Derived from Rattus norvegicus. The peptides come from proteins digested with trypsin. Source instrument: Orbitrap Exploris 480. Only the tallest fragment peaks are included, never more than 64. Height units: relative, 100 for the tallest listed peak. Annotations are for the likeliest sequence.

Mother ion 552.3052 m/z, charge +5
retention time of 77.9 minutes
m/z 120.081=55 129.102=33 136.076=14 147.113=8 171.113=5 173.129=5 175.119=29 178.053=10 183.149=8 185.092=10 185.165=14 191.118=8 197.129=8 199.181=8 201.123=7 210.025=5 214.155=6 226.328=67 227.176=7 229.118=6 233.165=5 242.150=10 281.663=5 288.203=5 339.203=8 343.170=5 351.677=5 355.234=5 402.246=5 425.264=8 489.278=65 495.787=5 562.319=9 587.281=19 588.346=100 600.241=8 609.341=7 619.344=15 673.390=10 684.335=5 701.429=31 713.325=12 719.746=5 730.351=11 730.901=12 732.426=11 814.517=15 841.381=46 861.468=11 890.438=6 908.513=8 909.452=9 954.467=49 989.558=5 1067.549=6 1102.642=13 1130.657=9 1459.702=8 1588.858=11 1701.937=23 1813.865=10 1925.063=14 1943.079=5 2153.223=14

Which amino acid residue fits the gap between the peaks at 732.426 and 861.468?
The separation is 129.042, consistent with glutamate (E) at residue mass 129.043.

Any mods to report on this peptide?
None to report.

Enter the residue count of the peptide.
Residues: 23.

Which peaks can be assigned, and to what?
175.119,y1
288.203,y2
425.264,y3
562.319,y4
281.663,y4^2
619.344,y5
732.426,y6
861.468,y7
989.558,y8
1102.642,y9
609.341,y10^2
673.390,y11^2
730.901,y12^2
1588.858,y13
1701.937,y14
1943.079,y16
2153.223,y18
1925.063,y16-H2O
587.281,b5-H2O
684.335,b6-H2O
339.203,internal PLQ
355.234,internal LQL
120.081,immonium F

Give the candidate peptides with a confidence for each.
QTFIDPLQLLQDKDLKEIGHHLR
Confidence in the match: 99%

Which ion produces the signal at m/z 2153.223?
The ion observed at m/z 2153.223 is y18. It represents the last 18 residues (PLQLLQDKDLKEIGHHLR), charge 1+.

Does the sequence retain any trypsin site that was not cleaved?
2 altogether: after K13 and K16.